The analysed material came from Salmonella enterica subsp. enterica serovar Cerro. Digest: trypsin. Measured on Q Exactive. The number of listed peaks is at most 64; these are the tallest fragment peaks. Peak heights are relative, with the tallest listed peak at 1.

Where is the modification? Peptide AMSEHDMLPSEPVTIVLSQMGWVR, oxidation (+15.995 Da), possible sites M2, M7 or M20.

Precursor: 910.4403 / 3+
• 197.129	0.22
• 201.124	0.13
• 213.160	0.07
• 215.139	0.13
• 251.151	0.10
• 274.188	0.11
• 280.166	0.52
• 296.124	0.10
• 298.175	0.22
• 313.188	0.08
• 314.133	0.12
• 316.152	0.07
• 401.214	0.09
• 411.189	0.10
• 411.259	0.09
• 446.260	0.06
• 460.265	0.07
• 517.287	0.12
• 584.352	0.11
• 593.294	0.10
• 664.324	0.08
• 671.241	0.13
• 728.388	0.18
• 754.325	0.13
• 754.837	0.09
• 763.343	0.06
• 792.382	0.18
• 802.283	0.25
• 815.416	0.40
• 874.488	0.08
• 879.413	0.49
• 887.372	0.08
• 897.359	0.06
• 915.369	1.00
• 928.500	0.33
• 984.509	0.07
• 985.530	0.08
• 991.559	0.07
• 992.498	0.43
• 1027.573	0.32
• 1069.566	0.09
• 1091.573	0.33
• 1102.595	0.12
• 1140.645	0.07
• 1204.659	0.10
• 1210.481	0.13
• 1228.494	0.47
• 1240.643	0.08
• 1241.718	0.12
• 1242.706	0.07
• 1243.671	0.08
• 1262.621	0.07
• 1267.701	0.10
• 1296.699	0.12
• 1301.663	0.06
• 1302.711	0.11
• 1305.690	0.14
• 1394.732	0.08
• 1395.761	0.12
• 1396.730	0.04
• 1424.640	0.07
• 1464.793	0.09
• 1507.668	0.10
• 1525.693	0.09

Fits M20, not M7: y7 at 879.413, b8 at 915.369 and b11 at 1228.494. Take y7 at 879.413, b8 at 915.369 and b11 at 1228.494: this evidence fits M20 and not M2. Position of the modification: M20. Written out: AMSEHDMLPSEPVTIVLSQM[Oxidation]GWVR.

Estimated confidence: near certain
Assignments:
internal PV 197.129
internal VT 201.124
internal IV 213.160
internal TI 215.139
y2 274.188
internal LPS-H2O 280.166
internal PSE-H2O 296.124
internal LPS 298.175
internal PSE 314.133
internal PSEP 411.189
internal PVTI 411.259
y3 460.265
y4 517.287
y5 664.324
b6 671.241
y6-CH4SO 728.388
b14-H2O^2 754.325
b14^2 763.343
y6 792.382
b7 802.283
y7-CH4SO 815.416
y7 879.413
a8 887.372
b8-H2O 897.359
b8 915.369
y8-CH4SO 928.500
y8 992.498
y9-CH4SO 1027.573
y9 1091.573
y10-CH4SO 1140.645
y10 1204.659
b11-H2O 1210.481
b11 1228.494
y11 1305.690
b13 1424.640
b14-H2O 1507.668
b14 1525.693